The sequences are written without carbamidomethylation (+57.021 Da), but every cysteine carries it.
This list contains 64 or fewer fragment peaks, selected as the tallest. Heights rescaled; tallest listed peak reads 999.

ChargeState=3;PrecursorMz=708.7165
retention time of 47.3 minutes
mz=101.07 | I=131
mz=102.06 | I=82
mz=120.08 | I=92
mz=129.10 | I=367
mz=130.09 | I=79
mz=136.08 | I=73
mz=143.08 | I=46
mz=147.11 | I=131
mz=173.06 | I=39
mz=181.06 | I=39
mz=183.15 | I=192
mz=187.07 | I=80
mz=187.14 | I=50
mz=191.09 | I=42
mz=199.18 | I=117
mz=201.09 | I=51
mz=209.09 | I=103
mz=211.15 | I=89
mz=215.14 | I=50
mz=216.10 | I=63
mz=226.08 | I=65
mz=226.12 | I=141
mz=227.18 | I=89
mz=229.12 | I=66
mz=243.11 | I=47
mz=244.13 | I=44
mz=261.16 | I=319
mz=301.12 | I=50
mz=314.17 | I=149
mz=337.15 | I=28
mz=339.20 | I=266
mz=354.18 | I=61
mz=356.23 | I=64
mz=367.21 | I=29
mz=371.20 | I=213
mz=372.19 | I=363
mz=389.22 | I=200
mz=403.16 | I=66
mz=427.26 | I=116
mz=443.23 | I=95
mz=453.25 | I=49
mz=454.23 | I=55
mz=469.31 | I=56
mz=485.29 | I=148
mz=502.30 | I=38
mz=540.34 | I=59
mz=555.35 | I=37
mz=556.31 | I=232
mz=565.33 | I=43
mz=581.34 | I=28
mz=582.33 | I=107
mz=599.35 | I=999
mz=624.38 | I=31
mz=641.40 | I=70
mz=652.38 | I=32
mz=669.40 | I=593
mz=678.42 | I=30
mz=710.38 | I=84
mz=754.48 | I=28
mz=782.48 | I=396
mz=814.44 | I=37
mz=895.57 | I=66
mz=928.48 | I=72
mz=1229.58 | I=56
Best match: NKAELLILDGENSQPIQNK (prob. 99%)
Modified residues: none; Molecular formula: C91H154N26O32; Monoisotopic mass: 2123.1222 Da; Mass error: +2.6 ppm; Bond coverage: 11 of 18; Protein match: D-galactose/methyl-galactoside binding periplasmic protein MglB (mglB, A0A0B7GP39); Location: 55-73; Precursor neutral mass: 2123.128 Da
Fragment matches:
mz,ion
101.07,immonium Q
102.06,immonium E
129.10,y1-H2O+
130.09,y1-NH3+
147.11,y1+
173.06,DG internal
183.15,PI-CO internal
187.07,GE internal
199.18,LL-CO internal
201.09,AE internal
211.15,PI internal
216.10,SQ internal
226.12,b2-NH3+
227.18,LL internal
229.12,LD internal
243.11,QN internal
244.13,y2-NH3+
261.16,y2+
301.12,GEN internal
314.17,AEL internal
339.20,QPI internal
371.20,y3-H2O+
372.19,y3-NH3+
389.22,y3+
427.26,AELL internal
443.23,b4+
453.25,PIQN internal
502.30,y4+
556.31,b5+
582.33,y5-NH3+
599.35,y5+
641.40,a6+
669.40,b6+
710.38,y6-NH3+
754.48,a7+
782.48,b7+
814.44,y7+
895.57,b8+
1229.58,y11+

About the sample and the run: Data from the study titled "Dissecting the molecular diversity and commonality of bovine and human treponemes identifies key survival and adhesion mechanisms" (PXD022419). Sample conditions: material: cell pellet. Protease used: trypsin. Instrument for these spectra: Q Exactive.